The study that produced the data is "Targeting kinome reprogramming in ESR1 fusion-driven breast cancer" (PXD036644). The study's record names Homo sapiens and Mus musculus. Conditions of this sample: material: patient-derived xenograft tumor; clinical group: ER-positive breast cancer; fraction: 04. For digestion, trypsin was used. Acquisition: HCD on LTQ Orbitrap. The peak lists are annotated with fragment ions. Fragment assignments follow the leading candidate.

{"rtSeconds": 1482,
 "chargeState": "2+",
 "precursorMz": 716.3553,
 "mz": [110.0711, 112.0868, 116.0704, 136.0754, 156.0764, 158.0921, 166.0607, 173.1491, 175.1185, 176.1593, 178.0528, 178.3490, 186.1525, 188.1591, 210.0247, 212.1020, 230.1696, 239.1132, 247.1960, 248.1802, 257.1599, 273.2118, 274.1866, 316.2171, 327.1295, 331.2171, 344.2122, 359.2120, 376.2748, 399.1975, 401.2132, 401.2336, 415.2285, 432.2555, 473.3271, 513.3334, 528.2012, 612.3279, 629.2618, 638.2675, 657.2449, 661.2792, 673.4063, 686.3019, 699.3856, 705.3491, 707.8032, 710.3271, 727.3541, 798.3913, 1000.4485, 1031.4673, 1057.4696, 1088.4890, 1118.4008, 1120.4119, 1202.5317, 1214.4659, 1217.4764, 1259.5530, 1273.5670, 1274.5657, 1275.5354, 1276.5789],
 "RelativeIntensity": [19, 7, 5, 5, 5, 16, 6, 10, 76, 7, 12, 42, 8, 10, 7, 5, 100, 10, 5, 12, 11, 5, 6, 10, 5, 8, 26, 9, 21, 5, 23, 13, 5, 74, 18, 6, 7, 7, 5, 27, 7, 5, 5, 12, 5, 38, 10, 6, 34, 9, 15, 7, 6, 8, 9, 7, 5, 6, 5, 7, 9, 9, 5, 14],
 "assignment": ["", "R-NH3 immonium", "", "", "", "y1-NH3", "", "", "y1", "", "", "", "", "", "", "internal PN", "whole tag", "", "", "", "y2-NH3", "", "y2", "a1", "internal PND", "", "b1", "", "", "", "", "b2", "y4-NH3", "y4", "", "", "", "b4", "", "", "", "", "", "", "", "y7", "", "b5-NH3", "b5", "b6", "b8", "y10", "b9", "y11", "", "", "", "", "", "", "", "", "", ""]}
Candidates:
- (tmt)-NGPNDASDGTVR 0.99
Chemical formula: C54[13C]4H95N18[15N]O23; Calculated monoisotopic mass: 1430.6953 Da; Mass error: +0.5 ppm; Measured neutral mass: 1430.696 Da; Peptide ends: one end was not made by the enzyme; Residues the ladder does not order: P3-N4, S7-D8